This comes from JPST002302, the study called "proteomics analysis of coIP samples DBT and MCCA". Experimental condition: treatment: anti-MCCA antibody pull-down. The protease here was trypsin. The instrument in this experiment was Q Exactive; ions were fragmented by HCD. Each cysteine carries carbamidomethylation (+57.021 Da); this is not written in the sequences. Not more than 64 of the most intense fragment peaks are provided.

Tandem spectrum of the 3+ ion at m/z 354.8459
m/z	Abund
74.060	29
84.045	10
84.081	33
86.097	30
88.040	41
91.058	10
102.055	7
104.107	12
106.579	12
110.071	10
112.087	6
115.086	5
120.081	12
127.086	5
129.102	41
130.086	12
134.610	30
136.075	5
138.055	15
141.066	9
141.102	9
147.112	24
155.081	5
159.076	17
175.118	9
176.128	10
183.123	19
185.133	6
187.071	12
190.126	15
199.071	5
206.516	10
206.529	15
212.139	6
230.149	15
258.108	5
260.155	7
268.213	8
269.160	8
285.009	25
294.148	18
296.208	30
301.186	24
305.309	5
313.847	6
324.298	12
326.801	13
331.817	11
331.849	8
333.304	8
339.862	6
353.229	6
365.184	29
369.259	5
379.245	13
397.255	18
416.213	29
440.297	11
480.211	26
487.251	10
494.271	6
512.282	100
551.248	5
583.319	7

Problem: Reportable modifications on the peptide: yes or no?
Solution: Yes. Modification(s): an acetaldehyde adduct on the N-terminus and oxidation on M8.

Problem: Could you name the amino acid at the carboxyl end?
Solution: Lysine, symbol K.

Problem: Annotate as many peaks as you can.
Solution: 74.060 [y1++] | 84.081 [K-NH3 immonium] | 86.097 [L/I immonium] | 88.040 [D immonium] | 112.087 [R-NH3 immonium] | 129.102 [y1-H2O] | 130.086 [y1-NH3] | 147.112 [y1] | 159.076 [int(DA-CO)] | 183.123 [b1] | 187.071 [int(DA)] | 190.126 [b3-H2O++] | 230.149 [y2-CH4SO] | 258.108 [int(ADA)] | 268.213 [a2] | 294.148 [y2] | 296.208 [b2] | 301.186 [y3-CH4SO] | 365.184 [y3] | 369.259 [a3] | 379.245 [b3-H2O] | 397.255 [b3] | 416.213 [y4-CH4SO] | 480.211 [y4] | 487.251 [y5-CH4SO] | 494.271 [b4-H2O] | 512.282 [b4] | 551.248 [y5] | 583.319 [b5]

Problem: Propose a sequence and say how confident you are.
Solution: [+26.0157]-RLTDADAM[+15.9949]K
P(correct): 85%

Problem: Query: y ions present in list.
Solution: y1, y2, y3, y4 and y5.

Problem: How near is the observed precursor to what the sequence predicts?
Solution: The m/z calculates to 354.8465, so the error is -1.6 ppm.

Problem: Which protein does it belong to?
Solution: ATP synthase F(1) complex subunit alpha, mitochondrial (Atp5f1a, Q03265), residues 262 to 270.